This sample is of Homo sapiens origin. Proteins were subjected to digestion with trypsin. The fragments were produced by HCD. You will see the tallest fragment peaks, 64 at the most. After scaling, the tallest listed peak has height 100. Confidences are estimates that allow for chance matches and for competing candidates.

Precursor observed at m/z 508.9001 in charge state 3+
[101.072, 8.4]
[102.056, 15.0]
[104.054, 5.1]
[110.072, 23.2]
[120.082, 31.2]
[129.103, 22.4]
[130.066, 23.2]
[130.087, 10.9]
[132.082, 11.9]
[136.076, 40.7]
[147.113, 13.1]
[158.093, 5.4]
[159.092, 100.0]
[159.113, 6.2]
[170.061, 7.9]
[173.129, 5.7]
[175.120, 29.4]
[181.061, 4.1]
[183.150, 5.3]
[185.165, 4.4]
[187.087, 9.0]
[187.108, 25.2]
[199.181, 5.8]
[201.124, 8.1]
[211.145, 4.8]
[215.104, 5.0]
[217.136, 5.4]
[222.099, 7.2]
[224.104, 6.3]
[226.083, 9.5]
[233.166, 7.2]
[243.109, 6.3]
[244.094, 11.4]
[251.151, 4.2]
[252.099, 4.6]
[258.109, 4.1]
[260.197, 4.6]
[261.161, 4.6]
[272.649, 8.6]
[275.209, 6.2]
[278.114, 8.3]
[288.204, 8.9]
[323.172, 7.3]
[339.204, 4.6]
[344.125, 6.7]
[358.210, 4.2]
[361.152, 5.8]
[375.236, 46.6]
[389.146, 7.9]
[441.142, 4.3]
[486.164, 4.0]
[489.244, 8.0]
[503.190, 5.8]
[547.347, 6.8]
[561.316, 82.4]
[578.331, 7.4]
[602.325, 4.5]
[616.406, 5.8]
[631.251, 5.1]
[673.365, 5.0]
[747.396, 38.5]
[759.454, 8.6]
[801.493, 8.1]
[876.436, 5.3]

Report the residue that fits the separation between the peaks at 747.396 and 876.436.
A difference of 129.040 is observed; it matches glutamate (E), residue mass 129.043.

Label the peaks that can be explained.
175.12: y1 +R, 288.20: y2 +L, 375.24: y3 +S, 561.32: y4 +W, 747.40: y5 +W, 876.44: y6 +E, 244.09: b2 +EN, 158.09: y1-NH3, 358.21: y3-NH3, 272.65: y4-NH3++, 226.08: b2-H2O, 389.15: b3-H2O, 503.19: b4-H2O, 631.25: b5-H2O, 102.06: a1, 173.13: int SL-CO, 201.12: int SL, 243.11: int NQ, 258.11: int QE, 278.11: int NY, 101.07: imm(Q), 136.08: imm(Y), 159.09: imm(W)

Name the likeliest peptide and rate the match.
ENYNQEWWSLR
P(correct): 99%

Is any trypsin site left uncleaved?
No site was missed.

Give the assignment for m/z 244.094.
The peak at m/z 244.094 is the ion b2, which here means the first 2 residues (EN), charge 1+.

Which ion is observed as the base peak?
The signal at m/z 159.092 corresponds to imm(W), namely the immonium ion of tryptophan.